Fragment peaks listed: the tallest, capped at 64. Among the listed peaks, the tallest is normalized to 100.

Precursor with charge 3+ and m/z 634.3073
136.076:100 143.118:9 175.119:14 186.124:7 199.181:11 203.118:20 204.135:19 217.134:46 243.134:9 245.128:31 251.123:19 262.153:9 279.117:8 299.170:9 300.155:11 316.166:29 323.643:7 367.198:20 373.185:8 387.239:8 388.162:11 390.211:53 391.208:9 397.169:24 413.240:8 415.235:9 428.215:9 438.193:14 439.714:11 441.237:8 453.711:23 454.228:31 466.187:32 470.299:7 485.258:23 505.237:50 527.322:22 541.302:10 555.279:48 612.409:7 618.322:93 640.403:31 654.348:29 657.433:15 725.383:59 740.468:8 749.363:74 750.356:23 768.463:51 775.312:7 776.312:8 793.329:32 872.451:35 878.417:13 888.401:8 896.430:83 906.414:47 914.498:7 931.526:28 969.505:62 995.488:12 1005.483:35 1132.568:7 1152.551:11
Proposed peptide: C[+57.0215]PAHPTELVFMLDQSR, 99%
Modified residues: carbamidomethylation on C1
Chemical formula: C82H129N23O25S2
Mass error: +1.5 ppm
Intensity explained: 44%
Cleavages seen: 10 of 15
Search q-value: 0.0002
Precursor neutral mass: 1899.900 Da
Ions assigned:
136.076 100 ?
143.118 9 ?
175.119 14 y1
186.124 7 ?
199.181 11 ?
203.118 20 ?
204.135 19 ?
217.134 46 ?
243.134 9 int EL
245.128 31 ?
251.123 19 int FM-CO
262.153 9 y2
279.117 8 int FM
299.170 9 ?
300.155 11 ?
316.166 29 ?
323.643 7 b6-H2O++
367.198 20 ?
373.185 8 y3-NH3
387.239 8 ?
388.162 11 b7-H2O++
390.211 53 y3
391.208 9 ?
397.169 24 b7++
413.240 8 ?
415.235 9 ?
428.215 9 ?
438.193 14 a4
439.714 11 y7-H2O++
441.237 8 int PTEL
453.711 23 b8++
454.228 31 ?
466.187 32 b4
470.299 7 ?
485.258 23 ?
505.237 50 y4
527.322 22 ?
541.302 10 ?
555.279 48 ?
612.409 7 ?
618.322 93 y5
640.403 31 ?
654.348 29 ?
657.433 15 ?
725.383 59 ?
740.468 8 ?
749.363 74 y6
750.356 23 ?
768.463 51 ?
775.312 7 b7-H2O
776.312 8 ?
793.329 32 b7
872.451 35 ?
878.417 13 y7-H2O
888.401 8 b8-H2O
896.430 83 y7
906.414 47 b8
914.498 7 ?
931.526 28 ?
969.505 62 ?
995.488 12 ?
1005.483 35 b9
1132.568 7 ?
1152.551 11 b10
Likely also present: KVLEGLQYPFAVTSYGK, charge 3, m/z 634.01; its peaks: 204.135 is y2 | 367.198 is y3 | 454.228 is y4 | 470.299 is b4 | 527.322 is b5 | 555.279 is y5 | 640.403 is b6 | 654.348 is y6 | 725.383 is y7 | 768.463 is b7 | 872.451 is y8 | 931.526 is b8 | 969.505 is y9 | 1132.568 is y10

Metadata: The sample was prepared from Sus scrofa domesticus. The sample was digested using trypsin. MS instrument: Q Exactive HF | fragmentation: HCD.